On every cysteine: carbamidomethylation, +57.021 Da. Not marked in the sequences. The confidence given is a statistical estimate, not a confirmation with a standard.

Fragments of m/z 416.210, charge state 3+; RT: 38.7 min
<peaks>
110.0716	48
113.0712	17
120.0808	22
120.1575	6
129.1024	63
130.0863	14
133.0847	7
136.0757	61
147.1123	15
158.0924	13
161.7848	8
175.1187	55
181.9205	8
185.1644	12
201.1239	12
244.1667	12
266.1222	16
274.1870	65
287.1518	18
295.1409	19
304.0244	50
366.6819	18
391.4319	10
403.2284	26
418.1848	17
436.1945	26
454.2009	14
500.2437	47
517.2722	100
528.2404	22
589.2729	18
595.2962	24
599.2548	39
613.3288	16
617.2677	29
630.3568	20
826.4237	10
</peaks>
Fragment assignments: y1 +R at 175.1187 | y2 +V at 274.1870 | y3 +E at 403.2284 | y4 +N at 517.2722 | y5 +L at 630.3568 | b3 +AGH at 266.1222 | b5 +ST at 454.2009 | b6 +Y at 617.2677 | y1-NH3 at 158.0924 | y4-NH3 at 500.2437 | y5-NH3 at 613.3288 | b5-H2O at 436.1945 | b6-H2O at 599.2548 | b10-NH3^2 at 528.2404 | a6 at 589.2729 | imm. H at 110.0716 | imm. Y at 136.0757
Leading candidate: AGHSTYLNEVR (very strong)
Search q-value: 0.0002
Protein's organism: Helicobacter cinaedi
Observed mass: 1245.608 Da
Residues the ladder does not order: A1-H3, S4-T5

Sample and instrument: The origin of the sample is Helicobacter cinaedi CCUG 18818 = ATCC BAA-847. For digestion, trypsin was used. Mass spectrometer: Q Exactive HF.